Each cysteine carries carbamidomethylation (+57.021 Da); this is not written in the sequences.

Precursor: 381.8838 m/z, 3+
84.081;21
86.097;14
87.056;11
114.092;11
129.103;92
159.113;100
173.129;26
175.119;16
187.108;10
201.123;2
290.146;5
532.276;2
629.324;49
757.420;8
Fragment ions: y1 at 175.119 | y2 at 290.146 | y4 at 532.276 | y5 at 629.324 | y6 at 757.420 | b2 at 187.108 | a2 at 159.113 | internal SI-CO at 173.129 | internal SI at 201.123 | imm K-NH3 at 84.081 | imm L/I at 86.097
Rank 1: SVSIKPLEDR
Confidence: high, 99%
Mass error: +0.0 ppm | Matched intensity: 69% | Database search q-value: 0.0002

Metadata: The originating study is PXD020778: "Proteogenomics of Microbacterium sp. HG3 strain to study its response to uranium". The sample derives from Microbacterium sp. The study examines the proteome of Microbacterium sp. HG3 exposed to 10 µM uranyl nitrate compared with unexposed control cultures. Samples were taken 30 min, 4 h and 24 h after exposure, and spectra were searched against a protein database derived from the strain's complete genome. enzyme=trypsin. Spectra from Q Exactive HF.